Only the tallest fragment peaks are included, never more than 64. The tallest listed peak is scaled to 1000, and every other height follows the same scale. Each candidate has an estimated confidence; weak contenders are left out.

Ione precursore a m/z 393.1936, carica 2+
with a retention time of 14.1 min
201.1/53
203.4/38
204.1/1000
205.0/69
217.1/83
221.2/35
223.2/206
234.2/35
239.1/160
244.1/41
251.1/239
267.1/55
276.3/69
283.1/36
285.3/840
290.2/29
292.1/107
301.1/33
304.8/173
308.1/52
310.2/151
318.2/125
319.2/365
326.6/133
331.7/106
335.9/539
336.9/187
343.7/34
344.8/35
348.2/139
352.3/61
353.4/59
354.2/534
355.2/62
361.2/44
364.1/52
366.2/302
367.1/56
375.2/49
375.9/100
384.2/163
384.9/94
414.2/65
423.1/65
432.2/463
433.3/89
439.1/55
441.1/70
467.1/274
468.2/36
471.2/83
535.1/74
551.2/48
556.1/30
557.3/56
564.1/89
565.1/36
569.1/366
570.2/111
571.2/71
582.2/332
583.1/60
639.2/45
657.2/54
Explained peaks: y2 204.1, y3 319.2, y4 432.2, y5 569.1, y5^2+ 285.3, y6^2+ 335.9, b2 217.1, b3 354.2, b4 467.1, b5 582.2, b6 639.2, y3-18 301.1, y4-18 414.2, y5-18 551.2, b5-18 564.1, parent-18^2+ 384.2, b3 M+1 355.2, y4 M+1 433.3, b4 M+1 468.2, b5-18 M+1 565.1, y5 M+1 570.2, b5 M+1 583.1
ID: DTHIDGK - confident
Mods: none; Elemental formula: C32H52N10O13; Theoretical neutral mass: 784.3715 Da; Share of listed intensity explained: 60%; Bonds covered: 6 of 6; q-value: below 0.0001; Protein: Protein YloV (yloV, O34751); Protein positions: 460-466; Residues whose order the peaks leave open: none

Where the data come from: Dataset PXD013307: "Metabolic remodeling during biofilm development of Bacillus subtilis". Sample organism: Bacillus subtilis subsp. subtilis NCIB 3610 = ATCC 6051 = DSM 10. Sample details: strain: NCIB 3610; material: pellicle biofilm cells; time: 32 h. Peptides were produced with trypsin as the protease. The peptide ions were fragmented by HCD. The fragment scans are low resolution (about ±0.5 m/z).